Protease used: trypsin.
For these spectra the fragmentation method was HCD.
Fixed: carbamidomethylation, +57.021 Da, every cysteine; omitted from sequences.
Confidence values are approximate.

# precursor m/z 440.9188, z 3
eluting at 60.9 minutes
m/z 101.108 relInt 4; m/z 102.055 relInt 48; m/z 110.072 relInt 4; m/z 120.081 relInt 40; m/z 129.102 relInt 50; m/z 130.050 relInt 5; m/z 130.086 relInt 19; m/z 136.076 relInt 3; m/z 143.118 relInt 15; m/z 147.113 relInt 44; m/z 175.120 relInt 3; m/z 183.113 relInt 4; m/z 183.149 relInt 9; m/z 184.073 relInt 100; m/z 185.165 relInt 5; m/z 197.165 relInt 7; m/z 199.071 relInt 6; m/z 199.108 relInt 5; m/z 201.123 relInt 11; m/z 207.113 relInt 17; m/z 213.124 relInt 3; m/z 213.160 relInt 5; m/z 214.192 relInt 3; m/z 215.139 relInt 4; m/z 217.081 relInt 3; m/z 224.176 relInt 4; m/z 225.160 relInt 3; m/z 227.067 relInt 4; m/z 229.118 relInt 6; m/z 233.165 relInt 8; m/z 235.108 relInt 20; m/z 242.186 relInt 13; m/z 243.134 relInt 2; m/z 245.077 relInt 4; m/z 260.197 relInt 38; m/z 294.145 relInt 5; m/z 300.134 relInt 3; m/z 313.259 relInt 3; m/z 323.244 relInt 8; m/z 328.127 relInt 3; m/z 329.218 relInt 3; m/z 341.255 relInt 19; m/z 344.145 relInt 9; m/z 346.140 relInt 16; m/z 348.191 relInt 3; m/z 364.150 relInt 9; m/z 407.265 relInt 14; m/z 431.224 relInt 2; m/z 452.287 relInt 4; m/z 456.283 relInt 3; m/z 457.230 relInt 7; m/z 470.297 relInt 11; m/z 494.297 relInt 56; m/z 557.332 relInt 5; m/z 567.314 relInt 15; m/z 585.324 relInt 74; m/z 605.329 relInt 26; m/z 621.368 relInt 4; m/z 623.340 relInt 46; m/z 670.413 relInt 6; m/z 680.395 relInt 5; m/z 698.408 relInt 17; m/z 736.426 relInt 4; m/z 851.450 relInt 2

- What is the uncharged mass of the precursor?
  Take the m/z, subtract 1.00728, multiply what remains by 3, and you get 1319.735 Da.

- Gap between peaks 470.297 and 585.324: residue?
  A difference of 115.027 is observed; it matches aspartate (D), residue mass 115.027.

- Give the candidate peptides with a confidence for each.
  KLVEDLESFLK
Assignment confidence: 99%

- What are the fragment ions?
  101.11: a1
102.06: imm. E
120.08: imm. F
129.10: y1-H2O
130.09: y1-NH3
147.11: y1
185.17: int. LV-CO
199.07: int. ES-H2O
201.12: int. VE-CO
207.11: int. SF-CO
213.16: int. LV
214.19: a2
215.14: int. LE-CO
217.08: int. ES
224.18: b2-H2O
225.16: b2-NH3
227.07: int. ED-H2O
229.12: int. VE
235.11: int. SF
242.19: b2
243.13: int. LE
245.08: int. ED
260.20: y2
313.26: a3
323.24: b3-H2O
341.26: b3
344.15: int. VED
346.14: int. ESF-H2O
348.19: int. SFL
364.15: int. ESF
407.27: y3
452.29: b4-H2O
457.23: int. LVED
470.30: b4
494.30: y4
557.33: a5
567.31: b5-H2O
585.32: b5
605.33: y5-H2O
623.34: y5
670.41: a6
680.40: b6-H2O
698.41: b6
736.43: y6
851.45: y7